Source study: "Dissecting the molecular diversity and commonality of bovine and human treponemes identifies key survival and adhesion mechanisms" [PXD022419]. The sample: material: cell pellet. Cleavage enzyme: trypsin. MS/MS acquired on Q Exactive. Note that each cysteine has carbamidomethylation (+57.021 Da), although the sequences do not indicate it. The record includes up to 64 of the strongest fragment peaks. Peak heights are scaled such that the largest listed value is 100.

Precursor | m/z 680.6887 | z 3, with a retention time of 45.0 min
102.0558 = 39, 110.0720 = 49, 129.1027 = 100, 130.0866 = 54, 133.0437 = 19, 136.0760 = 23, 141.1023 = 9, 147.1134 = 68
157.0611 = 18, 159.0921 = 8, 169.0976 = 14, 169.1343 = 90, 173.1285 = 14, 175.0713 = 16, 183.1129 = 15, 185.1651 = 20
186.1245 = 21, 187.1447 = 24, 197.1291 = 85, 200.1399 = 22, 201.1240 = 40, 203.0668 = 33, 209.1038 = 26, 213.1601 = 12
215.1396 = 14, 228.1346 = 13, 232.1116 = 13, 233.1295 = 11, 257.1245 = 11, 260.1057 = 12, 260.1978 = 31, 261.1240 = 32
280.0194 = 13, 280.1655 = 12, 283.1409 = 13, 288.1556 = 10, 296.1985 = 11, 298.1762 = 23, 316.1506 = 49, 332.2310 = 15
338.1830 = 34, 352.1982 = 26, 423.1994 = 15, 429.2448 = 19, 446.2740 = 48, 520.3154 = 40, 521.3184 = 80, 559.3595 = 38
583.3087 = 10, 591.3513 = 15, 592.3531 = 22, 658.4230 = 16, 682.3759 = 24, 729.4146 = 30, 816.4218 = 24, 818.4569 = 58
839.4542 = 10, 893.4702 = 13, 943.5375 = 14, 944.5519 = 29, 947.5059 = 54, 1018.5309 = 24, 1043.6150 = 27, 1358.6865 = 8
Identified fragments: y1 at 147.1134; y3 at 332.2310; y4 at 446.2740; y5 at 559.3595; y6 at 658.4230; y7 at 818.4569; y8 at 947.5059; y9 at 1018.5309; y12 at 1358.6865; b2 at 197.1291; b3 at 296.1985; b7 at 682.3759; b9 at 893.4702; y1-H2O at 129.1027; y1-NH3 at 130.0866; y4-NH3 at 429.2448; a2 at 169.1343; internal PVT-H2O at 280.1655; internal PVT at 298.1762; internal PVTLDG at 583.3087; imm(E) at 102.0558; imm(C(cam)) at 133.0437
Rank 1: VPVTLDGPNEAECVINGKK
Confidence: firm, 99%
Alternative assignments: n/a
Precursor mass error: +4.2 ppm
Share of listed intensity explained: 46%
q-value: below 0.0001
From protein: 8-amino-7-ketopelargonate synthase (HMPREF9195_00876, A0AA87NRD8)
Position in protein: 25-43
Observed mass: 2039.044 Da
Residues the ladder does not order: V1-P2, T4-G7, P8-N9, G17-K18